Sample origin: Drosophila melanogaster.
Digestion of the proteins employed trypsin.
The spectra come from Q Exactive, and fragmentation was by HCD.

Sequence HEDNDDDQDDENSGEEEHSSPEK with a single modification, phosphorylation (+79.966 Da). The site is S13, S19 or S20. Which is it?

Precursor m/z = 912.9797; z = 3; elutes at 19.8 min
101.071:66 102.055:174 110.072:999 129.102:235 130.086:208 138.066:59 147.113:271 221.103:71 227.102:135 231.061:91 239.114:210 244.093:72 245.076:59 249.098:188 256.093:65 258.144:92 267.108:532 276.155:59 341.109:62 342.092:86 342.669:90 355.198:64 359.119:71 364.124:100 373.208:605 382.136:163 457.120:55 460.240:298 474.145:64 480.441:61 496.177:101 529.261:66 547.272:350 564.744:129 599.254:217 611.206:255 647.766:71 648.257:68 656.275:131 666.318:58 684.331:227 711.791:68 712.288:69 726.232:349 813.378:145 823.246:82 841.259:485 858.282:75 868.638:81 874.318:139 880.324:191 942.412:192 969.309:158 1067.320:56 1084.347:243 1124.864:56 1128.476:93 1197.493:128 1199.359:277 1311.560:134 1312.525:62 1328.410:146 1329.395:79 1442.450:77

Modification site S13, peptide HEDNDDDQDDENS[+79.9663]GEEEHSSPEK. Modification at S13 explains y5 at 547.272, y6 at 684.331 and y8 at 942.412; modification at S19 does not. With the modification on S13 there is a fit to y4 at 460.240, y5 at 547.272 and y6 at 684.331; with it on S20 there is not.

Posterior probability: 0.99
Peak assignments: 147.11 y1, 276.16 y2, 373.21 y3, 460.24 y4, 547.27 y5, 684.33 y6, 342.67 y6++, 813.38 y7, 942.41 y8, 1128.48 y10, 564.74 y10++, 267.11 b2, 382.14 b3, 496.18 b4, 611.21 b5, 726.23 b6, 841.26 b7, 969.31 b8, 1084.35 b9, 1328.41 b11, 1442.45 b12, 129.10 y1-H2O, 130.09 y1-NH3, 258.14 y2-H2O, 355.20 y3-H2O, 529.26 y5-H2O, 666.32 y6-H2O, 1197.49 y11-H3PO4, 599.25 y11-H3PO4++, 656.28 y12-H3PO4++, 249.10 b2-H2O, 364.12 b3-H2O, 823.25 b7-H2O, 1067.32 b9-NH3, 239.11 a2, 880.32 precursor-H3PO4+++, 227.10 int PE, 231.06 int DD, 244.09 int DQ, 245.08 int ED, 341.11 int EDN-H2O, 359.12 int EDN, 474.15 int EDND, 101.07 immonium Q, 102.06 immonium E, 110.07 immonium H